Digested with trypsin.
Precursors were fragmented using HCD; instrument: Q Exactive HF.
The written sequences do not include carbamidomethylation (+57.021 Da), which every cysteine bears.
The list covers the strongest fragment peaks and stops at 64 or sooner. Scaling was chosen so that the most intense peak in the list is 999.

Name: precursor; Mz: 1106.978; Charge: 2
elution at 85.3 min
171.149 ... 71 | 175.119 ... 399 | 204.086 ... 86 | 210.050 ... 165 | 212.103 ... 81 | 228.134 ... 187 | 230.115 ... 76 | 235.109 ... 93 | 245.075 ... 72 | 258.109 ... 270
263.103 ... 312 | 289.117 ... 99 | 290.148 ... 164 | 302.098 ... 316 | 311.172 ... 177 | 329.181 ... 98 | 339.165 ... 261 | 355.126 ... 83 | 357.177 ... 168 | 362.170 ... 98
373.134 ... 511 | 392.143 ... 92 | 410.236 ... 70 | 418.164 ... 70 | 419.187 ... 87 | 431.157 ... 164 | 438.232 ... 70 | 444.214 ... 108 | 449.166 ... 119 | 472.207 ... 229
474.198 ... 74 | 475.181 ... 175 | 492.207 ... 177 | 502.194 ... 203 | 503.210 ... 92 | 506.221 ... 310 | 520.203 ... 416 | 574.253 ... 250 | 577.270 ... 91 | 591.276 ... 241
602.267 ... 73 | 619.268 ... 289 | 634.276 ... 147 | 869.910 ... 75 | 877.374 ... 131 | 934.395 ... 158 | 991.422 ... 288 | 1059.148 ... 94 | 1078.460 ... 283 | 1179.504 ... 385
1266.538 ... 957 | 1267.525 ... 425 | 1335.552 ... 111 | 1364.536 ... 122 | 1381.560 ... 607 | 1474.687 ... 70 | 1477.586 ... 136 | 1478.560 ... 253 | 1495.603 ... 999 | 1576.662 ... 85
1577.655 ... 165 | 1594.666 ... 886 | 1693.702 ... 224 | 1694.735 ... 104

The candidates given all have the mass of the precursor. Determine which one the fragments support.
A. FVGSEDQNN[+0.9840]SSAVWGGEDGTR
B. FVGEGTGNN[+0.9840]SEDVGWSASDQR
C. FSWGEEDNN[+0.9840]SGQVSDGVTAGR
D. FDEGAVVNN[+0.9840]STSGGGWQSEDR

Pick D, FDEGAVVNN[+0.9840]STSGGGWQSEDR. b and y ions matched in the spectrum: 4 for A, 4 for B, 2 for C and 19 for D.

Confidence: 95%
Labelled peaks: 175.119 y1; 290.148 y2; 419.187 y3; 506.221 y4; 634.276 y5; 877.374 y7; 934.395 y8; 991.422 y9; 1078.460 y10; 1179.504 y11; 1266.538 y12; 1381.560 y13; 1495.603 y14; 1594.666 y15; 263.103 b2; 392.143 b3; 449.166 b4; 520.203 b5; 619.268 b6; 1364.536 y13-NH3; 1477.586 y14-H2O; 1478.560 y14-NH3; 1576.662 y15-H2O; 1577.655 y15-NH3; 431.157 b4-H2O; 502.194 b5-H2O; 235.109 a2; 492.207 a5; 591.276 a6; 228.134 internal GAV; 245.075 internal DE; 258.109 internal EGA; 302.098 internal DEG; 357.177 internal EGAV; 373.134 internal DEGA